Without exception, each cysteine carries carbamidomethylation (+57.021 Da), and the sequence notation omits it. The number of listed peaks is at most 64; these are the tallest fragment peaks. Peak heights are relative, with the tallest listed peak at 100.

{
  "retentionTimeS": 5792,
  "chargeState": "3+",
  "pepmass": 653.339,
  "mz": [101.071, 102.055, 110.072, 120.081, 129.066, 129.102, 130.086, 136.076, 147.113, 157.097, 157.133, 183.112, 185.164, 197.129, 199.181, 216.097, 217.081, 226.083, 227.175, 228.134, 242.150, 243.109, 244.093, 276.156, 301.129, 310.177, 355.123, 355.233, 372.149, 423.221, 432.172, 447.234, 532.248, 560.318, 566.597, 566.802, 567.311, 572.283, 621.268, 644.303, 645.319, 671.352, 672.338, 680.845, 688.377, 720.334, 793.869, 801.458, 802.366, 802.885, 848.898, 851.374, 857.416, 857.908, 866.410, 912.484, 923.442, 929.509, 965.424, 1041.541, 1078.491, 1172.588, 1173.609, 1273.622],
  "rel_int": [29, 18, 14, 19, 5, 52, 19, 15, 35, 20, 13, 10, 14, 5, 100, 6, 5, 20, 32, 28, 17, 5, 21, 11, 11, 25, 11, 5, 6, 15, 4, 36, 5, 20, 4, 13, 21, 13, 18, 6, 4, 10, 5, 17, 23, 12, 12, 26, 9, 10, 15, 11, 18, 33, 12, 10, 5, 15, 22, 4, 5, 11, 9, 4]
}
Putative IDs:
- LLQNESTNEQLQIHYK (99%)
Modified residues: none
Explained intensity: 67%
Measured neutral mass: 1956.995 Da
Residues the ladder does not order: N4-E5, S6-T7, N8-E9
Ion assignments: 101.071: Q immonium, 102.055: E immonium, 110.072: H immonium, 129.102: y1-H2O, 130.086: y1-NH3, 136.076: Y immonium, 147.113: y1, 199.181: a2, 216.097: int. TN, 217.081: int. ES, 226.083: int. NE-H2O, 227.175: b2, 242.150: int. LQ, 243.109: int. QN, 244.093: int. NE, 301.129: int. HY, 310.177: y2, 355.233: b3, 372.149: int. QNE, 432.172: int. NEST, 447.234: y3, 560.318: y4, 671.352: y5-NH3, 672.338: y11-NH3^2, 680.845: y11^2, 688.377: y5, 793.869: y13-NH3^2, 801.458: y6, 857.416: y14-H2O^2, 857.908: y14-NH3^2, 866.410: y14^2, 912.484: y7-NH3, 929.509: y7, 1041.541: y8-NH3, 1172.588: y9

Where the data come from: Biological source: Homo sapiens. Experimental condition: material: colorectal tissue, microdissected cells (FFPE); clinical group: adenoma. Ions fragmented via HCD.